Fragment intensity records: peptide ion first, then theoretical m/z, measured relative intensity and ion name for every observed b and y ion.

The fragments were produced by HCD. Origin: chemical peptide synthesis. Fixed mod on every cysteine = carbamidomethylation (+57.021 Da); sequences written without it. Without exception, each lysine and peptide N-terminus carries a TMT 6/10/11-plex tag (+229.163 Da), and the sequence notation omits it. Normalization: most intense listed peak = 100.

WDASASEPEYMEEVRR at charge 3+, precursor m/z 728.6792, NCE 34
175.12 72 y1+
215.65 22 y3++
280.17 16 y4++
331.22 6 y2+
344.69 3 y5++
410.21 6 y6++
430.29 6 y3+
491.74 41 y7++
531.28 47 b2+
559.33 8 y4+
602.31 21 b3+
604.79 100 y9++
669.31 3 y10++
688.37 12 y5+
689.35 36 b4+
712.83 4 y11++
748.35 6 y12++
760.38 38 b5+
791.86 3 y13++
819.41 17 y6+
827.38 23 y14++
847.41 36 b6+
884.89 7 y15++
976.46 54 b7+
1005.46 10 b15++
1202.55 7 b9+
1208.57 9 y9+

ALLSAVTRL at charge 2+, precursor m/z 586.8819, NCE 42
132.10 4 y1+
288.20 13 y2+
301.21 100 b1+
389.25 9 y3+
414.29 68 b2+
488.32 6 y4+
521.33 26 b8++
527.38 43 b3+
559.36 8 y5+
614.41 57 b4+
646.39 29 y6+
685.44 79 b5+
759.47 29 y7+
784.51 29 b6+
872.56 18 y8+
885.56 10 b7+

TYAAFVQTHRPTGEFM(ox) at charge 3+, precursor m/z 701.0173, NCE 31
166.05 81 y1+
313.12 40 y2+
331.22 8 b1+
494.28 8 b2+
495.73 8 y8++
546.25 14 y9++
565.32 21 b3+
610.28 2 y10++
624.83 5 b9++
636.36 100 b4+
659.81 6 y11++
697.29 21 y6+
702.88 65 b10++
783.42 92 b5+
801.93 5 b12++
830.44 11 b13++
853.39 16 y7+
882.49 31 b6+
894.97 98 b14++
968.50 26 b15++
990.45 14 y8+
1010.55 8 b7+
1091.49 12 y9+
1219.55 6 y10+

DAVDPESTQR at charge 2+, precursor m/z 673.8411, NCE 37
175.12 10 y1+
303.18 2 y2+
345.20 12 b1+
404.23 1 y3+
416.23 10 b2+
491.26 12 y4+
515.30 10 b3+
630.33 85 b4+
717.35 100 y6+
727.38 1 b5+
832.38 3 y7+
856.42 7 b6+
931.45 2 y8+
943.46 3 b7+
1002.49 7 y9+
1044.50 1 b8+
1172.56 2 b9+

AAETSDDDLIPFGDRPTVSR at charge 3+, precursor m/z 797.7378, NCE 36
175.12 28 y1+
262.15 5 y2+
301.21 18 b1+
358.21 64 y6++
372.24 15 b2+
501.29 26 b3+
559.32 33 y5+
566.30 46 y10++
602.33 13 b4+
622.84 5 y11++
679.38 72 y12++
689.37 8 b5+
715.42 15 y6+
736.90 41 y13++
794.41 28 y14++
804.39 15 b6+
916.95 5 b15++
919.42 26 b7+
945.96 5 y17++
1034.45 100 b8+
1046.00 10 y19++
1109.05 15 b19++
1131.59 18 y10+
1147.53 41 b9+
1260.62 15 b10+

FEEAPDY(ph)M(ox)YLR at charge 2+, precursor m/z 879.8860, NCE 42
175.12 98 y1+
288.20 21 y2+
377.24 50 b1+
451.27 20 y3+
506.28 64 b2+
635.32 100 b3+
706.36 90 b4+
803.41 4 b5+
918.44 61 b6+
1161.47 10 b7+

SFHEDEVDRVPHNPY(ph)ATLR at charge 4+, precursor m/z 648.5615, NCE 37
175.12 50 y1+
288.20 8 y2+
301.17 41 b3++
317.20 16 b1+
365.69 22 b4++
389.25 8 y3+
400.69 90 y6++
423.20 40 b5++
448.88 33 b9+++
457.71 9 y7++
460.29 17 y4+
464.27 61 b2+
481.91 19 b10+++
487.72 28 b6++
514.26 30 b11+++
539.93 4 y13+++
559.94 16 b12+++
574.77 5 y9++
594.77 7 b8++
597.96 29 b13+++
601.33 29 b3+
664.31 11 y16+++
672.82 35 b9++
702.35 10 y11++
703.32 16 y5+
722.36 35 b10++
730.37 8 b4+
759.86 9 y12++
770.88 10 b11++
800.37 100 y6+
809.40 14 y13++
839.41 26 b12++
845.40 15 b5+
873.92 9 y14++
896.43 30 b13++
914.41 17 y7+
931.43 6 y15++
1148.52 6 y9+

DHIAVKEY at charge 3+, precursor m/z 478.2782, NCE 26
182.08 7 y1+
241.63 11 b2++
298.17 30 b3++
311.12 2 y2+
333.69 48 b4++
345.20 5 b1+
383.23 6 b5++
419.75 1 y5++
476.29 2 y6++
482.26 100 b2+
561.86 23 b6++
595.34 8 b3+
626.38 5 b7++
666.38 10 b4+
668.38 46 y3+
765.45 1 b5+
767.45 41 y4+
838.49 46 y5+
951.57 2 y6+